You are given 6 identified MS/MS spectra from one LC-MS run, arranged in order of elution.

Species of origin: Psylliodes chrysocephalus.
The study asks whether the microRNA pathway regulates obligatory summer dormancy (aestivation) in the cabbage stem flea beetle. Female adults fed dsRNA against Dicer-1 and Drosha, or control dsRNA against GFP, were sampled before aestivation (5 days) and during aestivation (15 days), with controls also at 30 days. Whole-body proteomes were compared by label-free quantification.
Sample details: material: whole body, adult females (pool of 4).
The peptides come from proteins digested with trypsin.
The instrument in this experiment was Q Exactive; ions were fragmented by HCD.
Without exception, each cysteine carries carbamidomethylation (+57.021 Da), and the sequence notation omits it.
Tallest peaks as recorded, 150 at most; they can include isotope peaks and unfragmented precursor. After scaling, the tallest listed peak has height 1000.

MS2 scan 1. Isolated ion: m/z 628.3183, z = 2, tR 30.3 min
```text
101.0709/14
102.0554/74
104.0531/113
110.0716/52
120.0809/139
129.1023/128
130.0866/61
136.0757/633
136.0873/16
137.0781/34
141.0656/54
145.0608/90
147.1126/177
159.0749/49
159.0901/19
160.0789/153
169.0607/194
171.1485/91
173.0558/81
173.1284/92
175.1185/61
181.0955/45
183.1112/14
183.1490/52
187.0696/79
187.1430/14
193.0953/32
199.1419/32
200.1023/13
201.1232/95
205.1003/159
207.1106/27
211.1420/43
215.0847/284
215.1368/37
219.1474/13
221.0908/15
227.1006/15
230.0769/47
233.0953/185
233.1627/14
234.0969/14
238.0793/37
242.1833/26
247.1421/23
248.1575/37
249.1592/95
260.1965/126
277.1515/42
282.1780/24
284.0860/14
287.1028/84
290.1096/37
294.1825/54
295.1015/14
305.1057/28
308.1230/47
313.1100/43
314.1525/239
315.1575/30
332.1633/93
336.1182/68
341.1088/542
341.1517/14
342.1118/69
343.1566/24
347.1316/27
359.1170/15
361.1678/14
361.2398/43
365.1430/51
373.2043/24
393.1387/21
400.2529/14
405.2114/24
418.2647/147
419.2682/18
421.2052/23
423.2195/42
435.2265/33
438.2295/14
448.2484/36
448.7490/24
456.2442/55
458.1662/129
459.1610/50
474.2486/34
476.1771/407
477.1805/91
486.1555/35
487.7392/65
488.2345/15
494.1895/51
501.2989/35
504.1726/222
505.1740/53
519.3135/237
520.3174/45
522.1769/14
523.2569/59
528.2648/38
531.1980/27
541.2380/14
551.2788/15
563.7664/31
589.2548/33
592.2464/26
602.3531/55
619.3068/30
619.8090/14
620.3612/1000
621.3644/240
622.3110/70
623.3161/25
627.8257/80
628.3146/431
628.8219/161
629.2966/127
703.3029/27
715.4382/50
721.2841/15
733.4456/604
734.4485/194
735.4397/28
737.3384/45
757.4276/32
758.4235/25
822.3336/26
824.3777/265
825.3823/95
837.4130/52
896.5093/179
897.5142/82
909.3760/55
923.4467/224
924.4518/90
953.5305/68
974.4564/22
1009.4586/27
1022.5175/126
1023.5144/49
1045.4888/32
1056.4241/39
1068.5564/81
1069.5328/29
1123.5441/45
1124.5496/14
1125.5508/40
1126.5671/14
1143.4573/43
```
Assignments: y1 +K 147.1126; y2 +L 260.1965; y4 +GT 418.2647; y5 +T 519.3135; y6 +T 620.3612; y7 +I 733.4456; y8 +Y 896.5093; y9 +G 953.5305; y10 +N[Deamidated] 1068.5564; b2 +EG 187.0696; b4 +N[Deamidated]G 359.1170; y1-H2O 129.1023; y1-NH3 130.0866; y4-H2O 400.2529; y5-H2O 501.2989; y6-H2O 602.3531; y7-H2O 715.4382; b2-H2O 169.0607; b3-H2O 284.0860; b4-H2O 341.1088; b5-H2O 504.1726; a1 102.0554; a2 159.0749; p-NH3 2+ 619.3068; GN[Deamidated]-CO internal 145.0608; GN[Deamidated] internal 173.0558; IT-CO internal 187.1430; GY-CO internal 193.0953; IT internal 215.1368; GY internal 221.0908; GN[Deamidated]G internal 230.0769; N[Deamidated]GY internal 336.1182; GN[Deamidated]GY internal 393.1387; GYIT internal 435.2265; imm. Y 136.0757; imm. Y M+1 137.0781; b4-H2O M+1 342.1118; y4 M+1 419.2682; b5-H2O M+1 505.1740; y5 M+1 520.3174; p-NH3 2+ M+1 619.8090; y6 M+1 621.3644; y7 M+1 734.4485; y8 M+1 897.5142
ID: EGN[Deamidated]GYITTGTLK isolated at M+1 [0.90]
Modifications: deamidation on N3; Calculated monoisotopic mass: 1253.6139 Da; Bonds covered: 9 of 11; Organism: Psylliodes chrysocephalus

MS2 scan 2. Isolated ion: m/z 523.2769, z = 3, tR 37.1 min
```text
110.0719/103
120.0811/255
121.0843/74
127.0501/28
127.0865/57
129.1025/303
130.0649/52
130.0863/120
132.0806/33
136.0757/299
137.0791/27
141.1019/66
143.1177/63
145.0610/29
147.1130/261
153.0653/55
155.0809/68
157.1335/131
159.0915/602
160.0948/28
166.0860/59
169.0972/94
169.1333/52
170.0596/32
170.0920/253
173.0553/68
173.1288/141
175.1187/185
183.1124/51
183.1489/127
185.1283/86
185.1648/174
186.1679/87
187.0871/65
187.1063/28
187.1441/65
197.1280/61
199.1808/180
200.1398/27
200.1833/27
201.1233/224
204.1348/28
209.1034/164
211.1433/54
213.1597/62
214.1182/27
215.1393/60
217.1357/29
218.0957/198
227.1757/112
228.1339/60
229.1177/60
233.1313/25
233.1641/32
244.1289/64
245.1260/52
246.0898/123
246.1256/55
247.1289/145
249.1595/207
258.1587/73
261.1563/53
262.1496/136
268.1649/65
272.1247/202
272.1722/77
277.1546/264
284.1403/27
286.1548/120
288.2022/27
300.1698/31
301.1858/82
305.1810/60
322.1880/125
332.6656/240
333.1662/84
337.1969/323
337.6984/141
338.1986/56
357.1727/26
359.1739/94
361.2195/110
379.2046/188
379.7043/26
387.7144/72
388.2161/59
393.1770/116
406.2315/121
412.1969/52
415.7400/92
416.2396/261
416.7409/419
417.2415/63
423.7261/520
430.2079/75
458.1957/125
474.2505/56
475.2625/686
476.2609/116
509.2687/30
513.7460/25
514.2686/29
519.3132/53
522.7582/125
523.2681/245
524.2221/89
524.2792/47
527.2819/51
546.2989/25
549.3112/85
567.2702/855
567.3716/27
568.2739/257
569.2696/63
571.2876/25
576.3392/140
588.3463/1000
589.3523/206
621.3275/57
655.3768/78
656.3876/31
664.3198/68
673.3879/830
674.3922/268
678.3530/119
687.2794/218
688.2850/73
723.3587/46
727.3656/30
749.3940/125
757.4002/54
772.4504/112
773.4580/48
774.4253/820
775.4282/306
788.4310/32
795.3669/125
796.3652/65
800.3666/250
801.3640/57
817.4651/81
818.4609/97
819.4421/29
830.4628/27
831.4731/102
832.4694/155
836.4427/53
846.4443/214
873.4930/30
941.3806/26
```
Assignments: y1 +K 147.1130; y3 +GT 305.1810; y4 +T 406.2315; y5 +L 519.3132; y6 +G 576.3392; y7 +P 673.3879; y7 2+ 337.1969; y8 +V 772.4504; b2 +AH 209.1034; b3 +L 322.1880; b5 +MN 567.2702; b5 2+ 284.1403; b6 +P 664.3198; b6 2+ 332.6656; b7 +M 795.3669; y1-H2O 129.1025; y1-NH3 130.0863; y4-H2O 388.2161; y7-H2O 655.3768; PGL internal 268.1649; LMN internal 359.1739; PGLTGT internal 527.2819; imm. H 110.0719; b6 2+ M+1 333.1662; y7 2+ M+1 337.6984; y7 2+ M+2 338.1986; b5 M+1 568.2739; y7 M+1 674.3922; y8 M+1 773.4580; b7 M+1 796.3652
ID: AHLMNPMVPGLTGTK isolated at M+1 [0.99]
Modifications: none; Calculated monoisotopic mass: 1565.8058 Da; Bonds covered: 11 of 14; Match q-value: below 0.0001; Organism: Psylliodes chrysocephalus

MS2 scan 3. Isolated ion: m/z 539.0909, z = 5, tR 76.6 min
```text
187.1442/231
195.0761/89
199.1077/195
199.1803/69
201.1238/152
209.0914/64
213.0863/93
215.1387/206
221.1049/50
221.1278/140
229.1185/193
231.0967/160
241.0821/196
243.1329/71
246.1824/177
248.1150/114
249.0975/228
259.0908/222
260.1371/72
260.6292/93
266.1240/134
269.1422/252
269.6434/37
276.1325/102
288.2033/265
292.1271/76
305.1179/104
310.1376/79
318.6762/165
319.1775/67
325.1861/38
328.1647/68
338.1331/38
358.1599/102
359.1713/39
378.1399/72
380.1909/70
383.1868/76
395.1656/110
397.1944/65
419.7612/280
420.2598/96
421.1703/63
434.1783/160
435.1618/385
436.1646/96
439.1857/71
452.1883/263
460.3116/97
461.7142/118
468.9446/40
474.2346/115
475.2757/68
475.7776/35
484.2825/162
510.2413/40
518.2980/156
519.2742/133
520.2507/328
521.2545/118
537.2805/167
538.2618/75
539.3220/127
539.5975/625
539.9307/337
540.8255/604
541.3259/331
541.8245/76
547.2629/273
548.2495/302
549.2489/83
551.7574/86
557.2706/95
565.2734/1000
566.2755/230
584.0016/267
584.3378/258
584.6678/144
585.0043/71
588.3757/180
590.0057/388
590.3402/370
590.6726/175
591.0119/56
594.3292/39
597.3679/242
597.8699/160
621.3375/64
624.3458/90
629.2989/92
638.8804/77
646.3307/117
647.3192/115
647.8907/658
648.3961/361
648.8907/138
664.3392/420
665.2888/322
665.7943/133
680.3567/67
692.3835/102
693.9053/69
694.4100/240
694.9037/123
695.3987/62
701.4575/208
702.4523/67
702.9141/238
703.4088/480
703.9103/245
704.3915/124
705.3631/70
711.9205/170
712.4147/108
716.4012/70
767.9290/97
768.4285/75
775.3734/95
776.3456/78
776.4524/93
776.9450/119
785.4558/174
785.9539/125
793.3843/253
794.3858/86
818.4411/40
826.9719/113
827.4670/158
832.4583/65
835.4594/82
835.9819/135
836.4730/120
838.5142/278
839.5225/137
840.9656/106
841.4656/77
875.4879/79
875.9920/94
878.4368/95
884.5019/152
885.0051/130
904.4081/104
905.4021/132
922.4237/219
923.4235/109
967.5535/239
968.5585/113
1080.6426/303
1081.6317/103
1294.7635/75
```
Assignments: y2 +VK 246.1824; y4 +TL 460.3116; y5 +Q 588.3757; y6 +I 701.4575; y7 +H 838.5142; y7 2+ 419.7612; y8 +E 967.5535; y8 2+ 484.2825; y9 +L 1080.6426; y9 2+ 540.8255; y10 2+ +I 597.3679; y11 +T 1294.7635; y11 2+ 647.8907; y12 2+ +Q 711.9205; y13 2+ +F 785.4558; y14 2+ +T 835.9819; y15 2+ +P 884.5019; y15 3+ 590.0057; b2 +QH 266.1240; b3 +E 395.1656; b4 +G 452.1883; b5 +I 565.2734; b6 +V 664.3392; b7 +E 793.3843; b7 2+ 397.1944; b8 +E 922.4237; b8 2+ 461.7142; b9 2+ +P 510.2413; y8-H2O 2+ 475.2757; y11-H2O 2+ 638.8804; y12-H2O 2+ 702.9141; y12-NH3 2+ 703.4088; y13-H2O 2+ 776.4524; y13-NH3 2+ 776.9450; y14-H2O 2+ 826.9719; y14-NH3 2+ 827.4670; y15-H2O 2+ 875.4879; y15-NH3 2+ 875.9920; b2-H2O 248.1150; b2-NH3 249.0975; b3-NH3 378.1399; b4-H2O 434.1783; b4-NH3 435.1618; b5-H2O 547.2629; b5-NH3 548.2495; b6-H2O 646.3307; b6-NH3 647.3192; b7-H2O 775.3734; b8-H2O 904.4081; b8-NH3 905.4021; b10-H2O 2+ 551.7574; a5 537.2805; TI-CO internal 187.1442; PT internal 199.1077; VE-CO internal 201.1238; TI internal 215.1387; VE internal 229.1185; EE-CO internal 231.0967; EE-H2O internal 241.0821; LE internal 243.1329; EE internal 259.0908; FQ internal 276.1325; VEE internal 358.1599; LEH internal 380.1909; PTFQ internal 474.2346; y7 2+ M+1 420.2598; b4-NH3 M+1 436.1646; y8-H2O 2+ M+1 475.7776; y9 2+ M+1 541.3259; y9 2+ M+2 541.8245; b5-NH3 M+1 549.2489; b5 M+1 566.2755; y15 3+ M+1 590.3402; y15 3+ M+2 590.6726; y15 3+ M+3 591.0119; y10 2+ M+1 597.8699; y11 2+ M+1 648.3961; y12-NH3 2+ M+1 703.9103; y13 2+ M+1 785.9539; b7 M+1 794.3858; y7 M+1 839.5225; y15 2+ M+1 885.0051; b8 M+1 923.4235; y8 M+1 968.5585
ID: QHEGIVEEPTFQTILEHIQTLVK isolated at M+2 [0.99]
Modifications: none; Calculated monoisotopic mass: 2688.4123 Da; Bonds covered: 19 of 22; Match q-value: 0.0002; Organism: Psylliodes chrysocephalus

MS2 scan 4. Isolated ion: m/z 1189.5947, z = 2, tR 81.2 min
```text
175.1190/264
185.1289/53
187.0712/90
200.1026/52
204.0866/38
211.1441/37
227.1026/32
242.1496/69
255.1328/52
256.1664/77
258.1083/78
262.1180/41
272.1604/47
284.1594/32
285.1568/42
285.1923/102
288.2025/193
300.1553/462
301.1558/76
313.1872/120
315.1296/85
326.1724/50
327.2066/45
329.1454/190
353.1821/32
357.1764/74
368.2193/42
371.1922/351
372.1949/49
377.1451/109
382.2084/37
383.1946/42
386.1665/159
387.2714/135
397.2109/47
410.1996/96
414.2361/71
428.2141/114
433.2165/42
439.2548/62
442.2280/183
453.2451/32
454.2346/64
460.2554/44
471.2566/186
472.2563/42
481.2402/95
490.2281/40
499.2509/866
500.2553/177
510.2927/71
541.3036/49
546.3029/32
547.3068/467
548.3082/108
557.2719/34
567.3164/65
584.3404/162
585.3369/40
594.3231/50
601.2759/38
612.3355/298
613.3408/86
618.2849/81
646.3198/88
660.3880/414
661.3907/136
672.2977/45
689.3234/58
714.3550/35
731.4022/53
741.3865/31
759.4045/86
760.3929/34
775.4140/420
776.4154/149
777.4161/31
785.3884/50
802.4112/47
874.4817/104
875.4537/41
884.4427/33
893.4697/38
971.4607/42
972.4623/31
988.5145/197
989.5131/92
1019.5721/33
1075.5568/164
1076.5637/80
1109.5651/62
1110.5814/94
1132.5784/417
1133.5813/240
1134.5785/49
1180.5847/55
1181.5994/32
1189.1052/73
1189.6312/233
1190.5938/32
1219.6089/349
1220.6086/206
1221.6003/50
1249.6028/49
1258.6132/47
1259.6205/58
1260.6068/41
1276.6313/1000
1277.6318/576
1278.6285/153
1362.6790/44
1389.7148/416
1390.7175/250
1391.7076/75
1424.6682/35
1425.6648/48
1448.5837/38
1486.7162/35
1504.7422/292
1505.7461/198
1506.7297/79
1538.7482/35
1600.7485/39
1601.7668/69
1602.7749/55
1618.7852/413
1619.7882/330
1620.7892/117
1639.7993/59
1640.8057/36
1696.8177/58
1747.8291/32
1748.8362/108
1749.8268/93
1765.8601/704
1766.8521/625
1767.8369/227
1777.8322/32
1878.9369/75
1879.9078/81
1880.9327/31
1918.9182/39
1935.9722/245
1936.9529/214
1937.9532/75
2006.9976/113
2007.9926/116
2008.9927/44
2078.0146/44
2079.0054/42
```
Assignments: y1 +R 175.1190; y2 +I 288.2025; y3 +V 387.2714; y4 +C 547.3068; y5 +I 660.3880; y6 +D 775.4140; y7 +V 874.4817; y9 +SN 1075.5568; y10 +G 1132.5784; y11 +S 1219.6089; y12 +G 1276.6313; y13 +L 1389.7148; y14 +D 1504.7422; y15 +N 1618.7852; y16 +F 1765.8601; y17 +I 1878.9369; y18 +G 1935.9722; y19 +A 2006.9976; b2 +DA 187.0712; b3 +I 300.1553; b4 +A 371.1922; b5 +A 442.2280; b6 +G 499.2509; b7 +I 612.3355; b8 +F 759.4045; y12-H2O 1258.6132; y15-NH3 1601.7668; y16-H2O 1747.8291; y16-NH3 1748.8362; y18-NH3 1918.9182; b4-H2O 353.1821; b6-H2O 481.2402; b7-H2O 594.3231; b8-H2O 741.3865; a3 272.1604; a5 414.2361; a6 471.2566; a7 584.3404; p-NH3 2+ 1180.5847; AI internal 185.1289; AAG internal 200.1026; AGI internal 242.1496; AIA internal 256.1664; FN internal 262.1180; IAAG internal 313.1872; NVD internal 329.1454; FND internal 377.1451; IFND internal 490.2281; b3 M+1 301.1558; b4 M+1 372.1949; a6 M+1 472.2563; b6 M+1 500.2553; y4 M+1 548.3082; b7 M+1 613.3408; y5 M+1 661.3907; y6 M+1 776.4154; y6 M+2 777.4161; y9 M+1 1076.5637; y10 M+1 1133.5813; y10 M+2 1134.5785; y11 M+1 1220.6086; y12-H2O M+1 1259.6205; y12 M+1 1277.6318; y12 M+2 1278.6285; y13 M+1 1390.7175; y14 M+1 1505.7461; y15-NH3 M+1 1602.7749; y15 M+1 1619.7882; y15 M+2 1620.7892; y16-NH3 M+1 1749.8268; y16 M+1 1766.8521; y19 M+1 2007.9926; y19 M+2 2008.9927
ID: DAIAAGIFNDLGSGSNVDICVIR isolated at M+1 [0.99]
Modifications: only the fixed ones; Calculated monoisotopic mass: 2376.1744 Da; Bonds covered: 20 of 22; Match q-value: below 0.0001; Organism: Psylliodes chrysocephalus

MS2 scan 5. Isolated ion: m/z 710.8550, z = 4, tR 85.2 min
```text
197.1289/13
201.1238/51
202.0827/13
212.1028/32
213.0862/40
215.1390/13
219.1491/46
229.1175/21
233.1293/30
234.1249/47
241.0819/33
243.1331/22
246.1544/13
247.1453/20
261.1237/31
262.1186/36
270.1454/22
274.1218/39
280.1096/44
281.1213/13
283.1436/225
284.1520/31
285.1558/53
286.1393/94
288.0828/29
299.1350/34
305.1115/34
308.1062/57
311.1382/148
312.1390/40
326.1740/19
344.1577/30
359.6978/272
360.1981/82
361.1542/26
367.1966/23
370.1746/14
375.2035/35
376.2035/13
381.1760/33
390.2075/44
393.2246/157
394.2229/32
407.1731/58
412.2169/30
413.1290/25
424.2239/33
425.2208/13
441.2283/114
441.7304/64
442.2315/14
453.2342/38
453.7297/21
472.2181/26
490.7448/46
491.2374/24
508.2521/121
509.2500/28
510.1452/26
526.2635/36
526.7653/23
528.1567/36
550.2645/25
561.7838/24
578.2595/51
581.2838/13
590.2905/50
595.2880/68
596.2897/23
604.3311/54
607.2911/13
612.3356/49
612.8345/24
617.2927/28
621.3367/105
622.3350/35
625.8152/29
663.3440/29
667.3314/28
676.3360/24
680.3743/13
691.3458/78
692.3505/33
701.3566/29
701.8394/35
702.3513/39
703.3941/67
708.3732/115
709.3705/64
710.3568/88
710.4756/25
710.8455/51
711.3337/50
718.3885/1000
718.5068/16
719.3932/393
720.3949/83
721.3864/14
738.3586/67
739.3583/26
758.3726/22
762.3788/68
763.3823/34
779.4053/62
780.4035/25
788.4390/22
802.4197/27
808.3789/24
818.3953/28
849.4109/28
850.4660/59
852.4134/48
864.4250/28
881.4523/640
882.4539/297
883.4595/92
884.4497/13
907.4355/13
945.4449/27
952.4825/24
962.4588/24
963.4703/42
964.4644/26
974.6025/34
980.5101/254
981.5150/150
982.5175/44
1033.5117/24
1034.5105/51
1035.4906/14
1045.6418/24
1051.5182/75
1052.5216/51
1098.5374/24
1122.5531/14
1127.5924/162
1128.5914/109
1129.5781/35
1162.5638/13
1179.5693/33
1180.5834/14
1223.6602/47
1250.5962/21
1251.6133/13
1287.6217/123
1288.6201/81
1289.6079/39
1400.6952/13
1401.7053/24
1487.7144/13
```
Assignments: y2 +AR 246.1544; y3 +F 393.2246; y4 +D 508.2521; y5 +L 621.3367; y6 +P 718.3885; y6 2+ 359.6978; y7 +Y 881.4523; y7 2+ 441.2283; y8 +V 980.5101; y9 +F 1127.5924; y10 +C 1287.6217; y11 +L 1400.6952; b2 +YF 311.1382; b3 +L 424.2239; b5 +GN 595.2880; b6 +L 708.3732; b7 +A 779.4053; b11 1051.5182; b12 +A 1122.5531; b13 +G 1179.5693; y6-NH3 701.3566; y7-NH3 864.4250; b5-NH3 578.2595; b6-NH3 691.3458; b7-NH3 762.3788; b8-NH3 849.4109; b11-H2O 1033.5117; b13-NH3 1162.5638; a2 283.1436; a6 680.3743; p 4+ 710.3568; SL internal 201.1238; SGG internal 202.0827; FV-CO internal 219.1491; LD internal 229.1175; YP-CO internal 233.1293; FV internal 247.1453; YP internal 261.1237; LC internal 274.1218; CF-CO internal 280.1096; LGN internal 285.1558; CF internal 308.1062; PLD internal 326.1740; SLC internal 361.1542; CFV internal 407.1731; b2 M+1 312.1390; y6 2+ M+1 360.1981; y7 2+ M+1 441.7304; y7 2+ M+2 442.2315; b5 M+1 596.2897; y5 M+1 622.3350; b6-NH3 M+1 692.3505; b6 M+1 709.3705; y6 M+1 719.3932; y6 M+2 720.3949; b7-NH3 M+1 763.3823; b7 M+1 780.4035; y7 M+1 882.4539; y7 M+2 883.4595; y8 M+1 981.5150; y8 M+2 982.5175; b11-H2O M+1 1034.5105; b11 M+1 1052.5216; y9 M+1 1128.5914; y10 M+1 1288.6201; y11 M+1 1401.7053
ID: YFLGNLASGGAAGATSLCFVYPLDFAR isolated at M+2 [0.99]
Modifications: only the fixed ones; Calculated monoisotopic mass: 2837.3847 Da; Bonds covered: 18 of 26; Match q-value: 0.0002; Organism: Psylliodes chrysocephalus

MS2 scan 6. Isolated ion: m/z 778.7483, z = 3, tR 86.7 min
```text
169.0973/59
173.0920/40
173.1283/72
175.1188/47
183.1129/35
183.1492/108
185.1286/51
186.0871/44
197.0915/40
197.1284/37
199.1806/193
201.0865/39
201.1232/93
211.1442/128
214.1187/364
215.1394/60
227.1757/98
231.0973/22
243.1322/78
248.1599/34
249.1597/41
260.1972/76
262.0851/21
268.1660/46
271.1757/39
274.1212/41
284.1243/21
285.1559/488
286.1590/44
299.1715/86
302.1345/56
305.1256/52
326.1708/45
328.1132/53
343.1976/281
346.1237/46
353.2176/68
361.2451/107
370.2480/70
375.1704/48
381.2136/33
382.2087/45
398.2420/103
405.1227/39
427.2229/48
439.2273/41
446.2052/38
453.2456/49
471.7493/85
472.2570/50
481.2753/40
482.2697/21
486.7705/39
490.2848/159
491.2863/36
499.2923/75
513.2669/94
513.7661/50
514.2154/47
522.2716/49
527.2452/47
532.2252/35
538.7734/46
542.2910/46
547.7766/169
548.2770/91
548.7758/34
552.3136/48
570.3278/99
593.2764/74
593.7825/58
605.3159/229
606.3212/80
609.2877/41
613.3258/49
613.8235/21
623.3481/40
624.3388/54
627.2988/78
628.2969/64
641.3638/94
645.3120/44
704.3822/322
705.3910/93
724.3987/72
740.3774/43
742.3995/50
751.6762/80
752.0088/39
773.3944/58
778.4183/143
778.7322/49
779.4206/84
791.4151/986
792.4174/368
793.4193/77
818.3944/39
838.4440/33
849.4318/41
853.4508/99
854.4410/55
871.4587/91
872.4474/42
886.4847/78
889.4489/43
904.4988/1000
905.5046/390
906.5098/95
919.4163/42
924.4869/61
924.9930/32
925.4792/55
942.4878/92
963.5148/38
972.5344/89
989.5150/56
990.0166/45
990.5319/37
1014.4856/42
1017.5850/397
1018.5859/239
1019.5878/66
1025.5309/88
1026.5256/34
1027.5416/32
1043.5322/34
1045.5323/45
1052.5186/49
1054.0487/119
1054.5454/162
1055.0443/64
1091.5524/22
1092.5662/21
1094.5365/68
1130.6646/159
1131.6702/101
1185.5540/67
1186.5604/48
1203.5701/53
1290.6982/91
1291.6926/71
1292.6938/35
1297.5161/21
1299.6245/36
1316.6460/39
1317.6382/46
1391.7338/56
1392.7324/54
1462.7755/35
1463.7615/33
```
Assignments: y2 +IK 260.1972; y3 +T 361.2451; y4 +E 490.2848; y5 +D 605.3159; y6 +V 704.3822; y7 +S 791.4151; y8 +L 904.4988; y9 +I 1017.5850; y10 +L 1130.6646; y11 +C 1290.6982; y12 +T 1391.7338; y13 +A 1462.7755; b2 +VN 214.1187; b3 +A 285.1559; b4 +L 398.2420; b5 +T 499.2923; b6 +A 570.3278; b7 +A 641.3638; b8 +T 742.3995; b9 +E 871.4587; b10 +A 942.4878; b11 +T 1043.5322; b12 +C 1203.5701; b13 +L 1316.6460; y7-H2O 773.3944; y8-H2O 886.4847; b2-NH3 197.0915; b4-NH3 381.2136; b5-H2O 481.2753; b6-H2O 552.3136; b7-H2O 623.3481; b7-NH3 624.3388; b8-H2O 724.3987; b9-H2O 853.4508; b10-H2O 924.4869; b11-H2O 1025.5309; b12-H2O 1185.5540; b13-NH3 1299.6245; a4 370.2480; p 3+ 778.4183; TA internal 173.0920; LS-CO internal 173.1283; LS-H2O internal 183.1129; AL internal 185.1286; NA internal 186.0871; LT-H2O internal 197.1284; LI-CO internal 199.1806; EA internal 201.0865; LS internal 201.1232; LT internal 215.1394; LI internal 227.1757; TE internal 231.0973; TC internal 262.0851; CL internal 274.1212; ATE-H2O internal 284.1243; NAL internal 299.1715; ATE internal 302.1345; DET-H2O internal 328.1132; DET internal 346.1237; TCL internal 375.1704; ATCL internal 446.2052; b3 M+1 286.1590; y4 M+1 491.2863; y5 M+1 606.3212; y6 M+1 705.3910; y7 M+1 792.4174; y7 M+2 793.4193; y8 M+1 905.5046; y8 M+2 906.5098; y9 M+1 1018.5859; y9 M+2 1019.5878; b11-H2O M+1 1026.5256; y10 M+1 1131.6702; b12-H2O M+1 1186.5604; y11 M+1 1291.6926; y11 M+2 1292.6938; b13 M+1 1317.6382; y12 M+1 1392.7324
ID: VNALTAATEATCLILSVDETIK isolated at M+1 [0.99]
Modifications: only the fixed ones; Calculated monoisotopic mass: 2332.2196 Da; Bonds covered: 19 of 21; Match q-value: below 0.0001; Organism: Psylliodes chrysocephalus